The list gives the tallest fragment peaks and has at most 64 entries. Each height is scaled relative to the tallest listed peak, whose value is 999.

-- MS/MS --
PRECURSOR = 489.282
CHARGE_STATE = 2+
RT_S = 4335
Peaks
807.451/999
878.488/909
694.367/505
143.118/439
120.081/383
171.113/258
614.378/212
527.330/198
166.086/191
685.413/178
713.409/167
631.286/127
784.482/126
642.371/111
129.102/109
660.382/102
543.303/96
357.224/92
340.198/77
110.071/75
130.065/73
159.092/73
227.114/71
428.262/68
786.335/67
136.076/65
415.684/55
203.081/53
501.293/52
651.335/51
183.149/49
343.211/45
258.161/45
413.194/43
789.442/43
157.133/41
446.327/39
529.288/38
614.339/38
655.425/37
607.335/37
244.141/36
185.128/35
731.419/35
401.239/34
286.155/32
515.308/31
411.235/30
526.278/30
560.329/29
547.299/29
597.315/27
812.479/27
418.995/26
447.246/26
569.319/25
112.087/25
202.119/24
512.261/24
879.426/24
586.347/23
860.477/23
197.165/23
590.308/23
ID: VALSRWVF
Match probability: 0.99
Modified residues: none
Molecular formula: C48H72N12O10
Share of listed intensity explained: 72%
Cleavages seen: 7 of 7
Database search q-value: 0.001
Protein: Dolichyl-diphosphooligosaccharide--protein glycosyltransferase 48 kDa subunit (DDOST, P39656)
Position in protein: 293-300
Measured neutral mass: 976.549 Da
Labelled peaks: 112.087 (imm(R-NH3)), 120.081 (imm(F)), 143.118 (a2), 157.133 (internal-AL-CO), 159.092 (imm(W)), 166.086 (y1), 171.113 (b2), 185.128 (internal-AL), 244.141 (internal-SR), 258.161 (internal-WV-CO), 286.155 (internal-WV), 357.224 (internal-LSR), 428.262 (internal-ALSR), 527.330 (b5), 529.288 (internal-SRWV), 543.303 (internal-LSRW), 590.308 (y4-NH3), 607.335 (y4), 685.413 (a6), 694.367 (y5), 713.409 (b6), 784.482 (a7), 789.442 (y6-H2O), 807.451 (y6), 812.479 (b7), 860.477 (y7-H2O), 878.488 (y7)

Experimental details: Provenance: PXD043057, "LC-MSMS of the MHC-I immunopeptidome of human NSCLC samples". Sample species: Homo sapiens. No protease was used to prepare these peptides. Spectra were acquired on orbitrap.